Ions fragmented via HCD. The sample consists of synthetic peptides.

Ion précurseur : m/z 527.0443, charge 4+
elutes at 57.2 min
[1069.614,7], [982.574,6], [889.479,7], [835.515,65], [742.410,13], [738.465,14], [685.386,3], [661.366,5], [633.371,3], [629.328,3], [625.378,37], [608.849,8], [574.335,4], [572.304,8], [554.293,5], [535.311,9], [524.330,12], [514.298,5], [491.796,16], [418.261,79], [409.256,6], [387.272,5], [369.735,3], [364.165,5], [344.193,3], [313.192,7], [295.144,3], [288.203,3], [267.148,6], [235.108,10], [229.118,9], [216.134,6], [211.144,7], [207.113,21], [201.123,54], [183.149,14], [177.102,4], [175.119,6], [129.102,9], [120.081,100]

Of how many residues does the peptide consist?
18 residues.

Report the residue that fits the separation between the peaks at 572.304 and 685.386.
The step is 113.082; leucine or isoleucine (L/I) has residue mass 113.084 and matches it.

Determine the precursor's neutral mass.
(m/z − 1.00728) × 4 = 2104.148 Da.

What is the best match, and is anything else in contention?
#1 DLSKQLGFFSFPITHVLR (0.99)

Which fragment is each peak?
F immonium 120.081
y7++ 418.261
y7+ 835.515
a2+ 201.123
y5+ 625.378
internal FS-CO 207.113
y8++ 491.796
y6+ 738.465
internal PI-CO 183.149
b7+ 742.410
y4+ 524.330
internal FS 235.108
y9++ 535.311
b2+ 229.118
b5+ 572.304
y10++ 608.849
y9+ 1069.614
y5++ 313.192
b8+ 889.479
internal PI 211.144
y1+ 175.119
internal SK 216.134
y7-H2O++ 409.256
internal FF-CO 267.148
y8+ 982.574
y3+ 387.272
b5-H2O+ 554.293
y2+ 288.203
internal SKQ 344.193
internal FF 295.144
y6++ 369.735
b6+ 685.386

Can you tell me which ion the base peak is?
m/z 120.081 corresponds to F immonium, i.e. the immonium ion of phenylalanine.

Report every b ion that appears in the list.
b2, b5, b6, b7 and b8.

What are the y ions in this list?
y1, y2, y3, y4, y5, y6, y7, y8, y9 and y10.